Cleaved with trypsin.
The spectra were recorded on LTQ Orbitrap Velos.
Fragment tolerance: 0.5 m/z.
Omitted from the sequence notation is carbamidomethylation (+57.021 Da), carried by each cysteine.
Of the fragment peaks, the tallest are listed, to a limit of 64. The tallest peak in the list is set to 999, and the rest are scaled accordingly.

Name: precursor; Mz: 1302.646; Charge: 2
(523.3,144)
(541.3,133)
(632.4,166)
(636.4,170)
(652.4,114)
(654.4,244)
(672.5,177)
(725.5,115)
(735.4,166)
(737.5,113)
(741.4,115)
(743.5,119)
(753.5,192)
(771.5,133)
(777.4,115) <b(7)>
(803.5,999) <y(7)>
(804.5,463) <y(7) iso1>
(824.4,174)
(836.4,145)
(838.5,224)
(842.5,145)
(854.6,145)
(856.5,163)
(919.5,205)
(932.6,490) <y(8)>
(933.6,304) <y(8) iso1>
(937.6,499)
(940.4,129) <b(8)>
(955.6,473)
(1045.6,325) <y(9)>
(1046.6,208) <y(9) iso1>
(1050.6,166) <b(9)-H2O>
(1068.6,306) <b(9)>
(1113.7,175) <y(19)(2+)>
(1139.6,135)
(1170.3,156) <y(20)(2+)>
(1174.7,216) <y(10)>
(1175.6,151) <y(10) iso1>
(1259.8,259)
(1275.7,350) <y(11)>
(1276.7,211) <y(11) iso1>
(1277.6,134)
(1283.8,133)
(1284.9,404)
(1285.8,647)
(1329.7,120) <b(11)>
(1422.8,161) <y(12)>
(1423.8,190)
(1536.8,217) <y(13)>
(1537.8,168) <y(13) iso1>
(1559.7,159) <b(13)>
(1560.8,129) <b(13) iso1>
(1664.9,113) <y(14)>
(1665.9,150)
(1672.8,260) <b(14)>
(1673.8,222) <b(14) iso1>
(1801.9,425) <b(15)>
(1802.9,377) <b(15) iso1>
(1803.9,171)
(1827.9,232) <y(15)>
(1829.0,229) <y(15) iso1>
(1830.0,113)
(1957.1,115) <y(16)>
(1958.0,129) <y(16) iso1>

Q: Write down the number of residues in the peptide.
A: Length: 22 residues.

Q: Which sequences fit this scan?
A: HQIPTAEYQNFTEIEPALAYLR
Probability correct: 0.99

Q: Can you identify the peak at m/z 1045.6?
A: It is y(9) at m/z 1045.6: the last 9 residues (IEPALAYLR), charge 1+.

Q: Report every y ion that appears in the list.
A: y7, y8, y9, y10, y11, y12, y13, y14, y15, y16, y19 and y20.

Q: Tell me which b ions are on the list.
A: b7, b8, b9, b11, b13, b14 and b15.

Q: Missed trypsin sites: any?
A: Missed sites: 0.